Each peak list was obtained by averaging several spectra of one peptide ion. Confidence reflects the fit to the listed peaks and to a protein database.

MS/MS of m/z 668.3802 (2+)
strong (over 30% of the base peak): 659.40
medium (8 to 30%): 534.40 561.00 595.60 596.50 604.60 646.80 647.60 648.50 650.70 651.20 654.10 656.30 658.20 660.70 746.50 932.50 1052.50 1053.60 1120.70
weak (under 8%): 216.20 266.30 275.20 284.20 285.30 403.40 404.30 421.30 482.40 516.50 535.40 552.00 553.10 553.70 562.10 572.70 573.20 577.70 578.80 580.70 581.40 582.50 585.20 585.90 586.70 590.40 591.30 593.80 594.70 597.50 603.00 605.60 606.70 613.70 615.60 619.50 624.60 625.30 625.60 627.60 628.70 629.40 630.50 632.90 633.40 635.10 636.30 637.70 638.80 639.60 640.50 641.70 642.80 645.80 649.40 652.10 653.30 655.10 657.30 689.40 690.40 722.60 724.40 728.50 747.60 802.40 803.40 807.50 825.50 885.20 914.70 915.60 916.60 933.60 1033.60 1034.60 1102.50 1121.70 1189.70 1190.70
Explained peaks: 216.20 -> b2 | 275.20 -> a3 | 284.20 -> y2 | 421.30 -> y3 | 534.40 -> y4 | 535.40 -> y4 iso1 | 561.00 -> y9^2 | 590.40 -> b5 | 595.60 -> b10^2 | 647.60 -> y5 | 648.50 -> y5 iso1 | 659.40 -> parent-H2O^2 | 689.40 -> b6 | 746.50 -> y6 | 747.60 -> y6 iso1 | 802.40 -> b7 | 803.40 -> b7 iso1 | 932.50 -> y7 | 933.60 -> y7 iso1 | 1033.60 -> y8 | 1052.50 -> b9 | 1053.60 -> b9 iso1 | 1120.70 -> y9 | 1121.70 -> y9 iso1 | 1189.70 -> b10 | 1190.70 -> b10 iso1
Ranking: {"SKSTWVILHHK": 0.99}
PTMs: none
Explained intensity: 45%
Bond coverage: 9 of 10
Order not shown by the fragments: S1-K2

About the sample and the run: Sample: Rattus norvegicus. Ion dissociation was performed by CID. Low-resolution MS/MS; allow 0.5 m/z on fragment masses.